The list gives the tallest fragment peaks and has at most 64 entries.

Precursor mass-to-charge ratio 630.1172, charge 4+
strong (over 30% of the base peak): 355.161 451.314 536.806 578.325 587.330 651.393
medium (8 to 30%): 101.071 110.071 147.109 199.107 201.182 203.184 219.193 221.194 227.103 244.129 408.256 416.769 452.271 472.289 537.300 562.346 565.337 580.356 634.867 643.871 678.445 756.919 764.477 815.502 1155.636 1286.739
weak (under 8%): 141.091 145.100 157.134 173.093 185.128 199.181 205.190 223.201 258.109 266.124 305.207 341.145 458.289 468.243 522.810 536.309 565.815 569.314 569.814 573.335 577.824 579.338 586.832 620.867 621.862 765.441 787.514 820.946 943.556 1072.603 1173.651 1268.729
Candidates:
1. [+304.2054]-FLLHQETLPEQLLAEK[+304.2054] [secure, 99%]
Modified residues: an iTRAQ 8-plex tag on the N-terminus and an iTRAQ 8-plex tag on K16 | Chemical formula: C102[13C]14H189N27[15N]2O32 | Intensity explained: 75% | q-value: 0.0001 | Protein: Nuclear pore complex protein Nup133 (NUP133, A0A452G6M0) | Residues: 1001-1016 | Measured neutral mass: 2516.440 Da
Fragment annotation:
imm. Q	101.071
imm. H	110.071
int LA-CO	157.134
int LA	185.128
int PE-CO	199.107
int PE	227.103
int QE	258.109
int HQ	266.124
int PEQ	355.161
b4++	408.256
y1	451.314
int LPEQ	468.243
b5++	472.289
b6++	536.806
y2-H2O	562.346
b7-H2O++	578.325
y2	580.356
b7++	587.330
b8-H2O++	634.867
b8++	643.871
y3	651.393
b3	678.445
b10++	756.919
y4	764.477
a4	787.514
b4	815.502
b11++	820.946
b5	943.556
b6	1072.603
b7-H2O	1155.636
b7	1173.651
b8-H2O	1268.729
b8	1286.739

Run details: The sample derives from Capra hircus. Enzyme used for proteolysis: trypsin. The experiment used Q Exactive HF as its mass spectrometer.